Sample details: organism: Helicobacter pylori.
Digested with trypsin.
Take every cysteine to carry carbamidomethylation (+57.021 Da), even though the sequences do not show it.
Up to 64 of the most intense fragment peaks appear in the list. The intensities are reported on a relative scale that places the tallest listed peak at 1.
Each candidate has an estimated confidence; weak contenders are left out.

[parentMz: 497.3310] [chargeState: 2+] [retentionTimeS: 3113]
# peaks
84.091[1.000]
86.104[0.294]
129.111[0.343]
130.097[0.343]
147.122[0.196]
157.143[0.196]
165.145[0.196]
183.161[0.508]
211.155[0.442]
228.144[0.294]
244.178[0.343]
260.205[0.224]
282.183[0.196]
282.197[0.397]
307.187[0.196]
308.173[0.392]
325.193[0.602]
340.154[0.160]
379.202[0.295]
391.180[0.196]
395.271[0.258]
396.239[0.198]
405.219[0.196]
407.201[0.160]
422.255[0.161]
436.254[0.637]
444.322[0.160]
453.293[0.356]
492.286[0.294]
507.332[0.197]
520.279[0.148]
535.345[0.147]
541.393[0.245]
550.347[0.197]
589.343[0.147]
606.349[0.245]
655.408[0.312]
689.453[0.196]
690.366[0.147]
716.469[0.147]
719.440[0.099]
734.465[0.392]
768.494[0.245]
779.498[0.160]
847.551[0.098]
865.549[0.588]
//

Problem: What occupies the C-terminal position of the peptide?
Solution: Lysine, written K.

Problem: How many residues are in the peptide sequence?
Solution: 9 amino acid residues.

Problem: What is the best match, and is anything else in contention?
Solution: KPLNPIAIK
Reliability: confident, 99%
Next best: none found

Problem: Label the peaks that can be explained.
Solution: 436.25 (b4-NH3); 325.19 (PLN internal); 865.55 (y8); 734.47 (b7); 453.29 (b4); 655.41 (y6); 395.27 (PIAI internal); 541.39 (y5); 768.49 (y7); 260.21 (y2); 550.35 (b5); 282.18 (PIA internal); 444.32 (y4); 716.47 (b7-H2O); 847.55 (b8)

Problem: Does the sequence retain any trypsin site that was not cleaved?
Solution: No site was missed.

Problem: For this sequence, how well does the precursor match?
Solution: Calculated m/z 497.3264 implies an error of +9.2 ppm.

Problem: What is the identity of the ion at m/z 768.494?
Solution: m/z 768.494 is y7: the last 7 residues (LNPIAIK), charge 1+.

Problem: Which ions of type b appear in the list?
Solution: b4, b5, b7 and b8.